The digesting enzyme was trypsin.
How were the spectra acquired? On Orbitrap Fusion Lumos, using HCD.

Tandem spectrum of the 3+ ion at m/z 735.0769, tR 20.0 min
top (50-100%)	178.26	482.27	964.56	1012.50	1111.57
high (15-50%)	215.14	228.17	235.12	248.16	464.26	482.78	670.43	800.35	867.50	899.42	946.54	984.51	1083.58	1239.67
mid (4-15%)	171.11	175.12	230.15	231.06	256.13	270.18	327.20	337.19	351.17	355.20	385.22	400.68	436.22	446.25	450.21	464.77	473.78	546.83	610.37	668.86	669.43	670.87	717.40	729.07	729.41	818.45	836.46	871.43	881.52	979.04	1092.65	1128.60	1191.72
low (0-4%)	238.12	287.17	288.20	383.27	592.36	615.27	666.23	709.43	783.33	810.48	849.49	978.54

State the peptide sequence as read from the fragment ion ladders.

Taking the precursor at m/z 735.0769 with its charge of 3+, we get a neutral mass of 2202.209 Da.

y-ion series, C-terminus onward, starting at 19.018 (water plus a proton):
y2 248.16: +229.14 = possibly K + T (order not shown)
y3 385.22: +137.06 = H
y4 482.27: +97.05 = P
y5 610.37: +128.10 = K
y6 709.43: +99.06 = V
y7 810.48: +101.05 = T
y8 867.50: +57.02 = G
y9 964.56: +97.06 = P
y10 1092.65: +128.09 = K
y11 1191.72: +99.07 = V
Step from the final y ion to the whole peptide (MH+): 1011.50 = residues left unassigned

b ladder, read from the N-terminal end, beginning with a proton (1.007):
b2 231.06: +230.05 = a gap consistent with D + D
b 615.27: +384.21 = residues left unassigned
b 800.35: +185.08 = possibly A + N, or G + Q (order not shown)
b 899.42: +99.07 = V
b 1012.50: +113.08 = L/I
b 1111.57: +99.07 = V
b 1239.67: +128.10 = K

Sequence with mass gaps: [230.05][384.21][185.08]VLVKPGTVKPH[229.14]. Any L could be I.

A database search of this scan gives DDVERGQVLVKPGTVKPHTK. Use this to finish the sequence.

Gap 230.05 -> DD (230.054)
Gap 384.21 -> VER (384.212)
Gap 185.08 -> GQ (185.080)
Gap 229.14 -> TK (229.143)
The whole peptide comes to 2202.212 Da, against 2202.209 measured.

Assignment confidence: 0.99
Matched peaks: 248.16 = y2 | 385.22 = y3 | 482.27 = y4 | 610.37 = y5 | 709.43 = y6 | 810.48 = y7 | 867.50 = y8 | 964.56 = y9 | 482.78 = y9++ | 1092.65 = y10 | 546.83 = y10++ | 1191.72 = y11 | 231.06 = b2 | 615.27 = b5 | 800.35 = b7 | 400.68 = b7++ | 899.42 = b8 | 450.21 = b8++ | 1012.50 = b9 | 1111.57 = b10 | 1239.67 = b11 | 668.86 = b12++ | 978.54 = b18++ | 230.15 = y2-H2O | 464.26 = y4-H2O | 592.36 = y5-H2O | 849.49 = y8-H2O | 946.54 = y9-H2O | 473.78 = y9-H2O++ | 783.33 = b7-NH3 | 871.43 = a8 | 984.51 = a9 | 1083.58 = a10 | 729.07 = precursor-H2O+++ | 228.17 = internal VK | 235.12 = internal PH | 238.12 = internal PGT-H2O | 256.13 = internal PGT | 355.20 = internal PGTV | 729.41 = precursor-H2O+++ isotope | 979.04 = b18++ isotope